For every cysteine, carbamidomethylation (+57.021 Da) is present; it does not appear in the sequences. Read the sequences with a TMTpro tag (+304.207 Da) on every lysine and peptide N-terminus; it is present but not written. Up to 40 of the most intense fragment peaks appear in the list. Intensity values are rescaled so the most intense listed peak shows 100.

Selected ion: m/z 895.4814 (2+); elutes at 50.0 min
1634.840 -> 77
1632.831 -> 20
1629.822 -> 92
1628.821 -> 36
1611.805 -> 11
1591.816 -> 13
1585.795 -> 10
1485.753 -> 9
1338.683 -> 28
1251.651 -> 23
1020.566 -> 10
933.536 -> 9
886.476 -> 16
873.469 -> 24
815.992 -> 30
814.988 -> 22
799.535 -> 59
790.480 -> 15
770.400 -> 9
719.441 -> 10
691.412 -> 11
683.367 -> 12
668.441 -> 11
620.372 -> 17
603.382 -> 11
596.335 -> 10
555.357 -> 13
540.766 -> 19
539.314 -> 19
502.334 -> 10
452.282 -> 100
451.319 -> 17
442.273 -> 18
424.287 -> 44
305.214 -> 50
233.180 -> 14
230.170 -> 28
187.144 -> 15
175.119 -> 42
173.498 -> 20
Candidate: FSGSSSGTTATLTIR - very strong
Chemical formula: C70[13C]7H129N19[15N]2O27
Monoisotopic mass: 1788.9542 Da
Precursor mass error: -3.3 ppm
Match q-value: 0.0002
Neutral mass: 1788.948 Da
Order not shown by the fragments: G7-A10, L12-I14
Labelled peaks: 175.119 y1, 305.214 whole tag, 424.287 a1, 452.282 b1, 502.334 y4, 539.314 b2, 596.335 b3, 603.382 y5, 683.367 b4, 770.400 b5, 886.476 prec-H2O++, 933.536 y9, 1020.566 y10, 1251.651 y13, 1338.683 y14

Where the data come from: Sample from Rattus norvegicus. Sample details: material: whole brain. Cleaved with trypsin. Tandem mass spectra were obtained on Orbitrap Fusion by means of HCD fragmentation.